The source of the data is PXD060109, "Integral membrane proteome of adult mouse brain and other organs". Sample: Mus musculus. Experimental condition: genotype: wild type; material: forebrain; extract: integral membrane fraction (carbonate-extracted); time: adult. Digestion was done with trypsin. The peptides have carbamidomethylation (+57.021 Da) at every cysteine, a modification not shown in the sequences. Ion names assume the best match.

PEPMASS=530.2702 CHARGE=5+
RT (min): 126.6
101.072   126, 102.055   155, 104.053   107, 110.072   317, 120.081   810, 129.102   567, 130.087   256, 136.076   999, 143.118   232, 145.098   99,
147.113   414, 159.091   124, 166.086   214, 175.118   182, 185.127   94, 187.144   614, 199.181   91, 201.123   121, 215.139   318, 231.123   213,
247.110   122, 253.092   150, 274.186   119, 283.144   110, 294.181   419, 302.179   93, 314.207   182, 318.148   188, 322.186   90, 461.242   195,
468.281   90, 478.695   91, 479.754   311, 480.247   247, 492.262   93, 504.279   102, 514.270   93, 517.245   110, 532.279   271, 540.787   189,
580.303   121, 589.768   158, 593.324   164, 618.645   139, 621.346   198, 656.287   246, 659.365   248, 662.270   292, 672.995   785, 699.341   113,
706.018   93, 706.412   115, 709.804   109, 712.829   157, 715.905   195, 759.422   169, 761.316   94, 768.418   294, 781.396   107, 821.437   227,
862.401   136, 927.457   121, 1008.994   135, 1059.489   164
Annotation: Y immonium (136.076), F immonium (120.081), y16^3 (672.995), a2 (187.144), y1-H2O (129.102), y2 (294.181), y1 (147.113), b2 (215.139), H immonium (110.072), y8^2 (479.754), b5 (532.279), y1-NH3 (130.087), y4 (480.247), y7 (821.437), b4 (461.242), VM[+15.9949]A internal (318.148), b3 (314.207), y5 (593.324), E immonium (102.055), HD internal (253.092), y15^3 (618.645), y16^2 (1008.994), VM[+15.9949] internal (247.110), y15^2 (927.457), y14^3 (580.303), y6 (706.412), M immonium (104.053), y17^3 (706.018), b5-H2O (514.270), b5-CH4SO (468.281)
First choice: TLVM[+15.9949]AVYDFDRFSKHDIIGEFK
Confidence: 0.99
Close rivals: none
Elemental formula: C122H183N29O35S
Error: -0.2 ppm
Matched intensity: 63%
Backbone bonds with an ion: 14 of 21
Organism: Mus musculus
Measured neutral mass: 2646.315 Da
Residues whose order the peaks leave open: T1-L2, F9-K14, G19-E20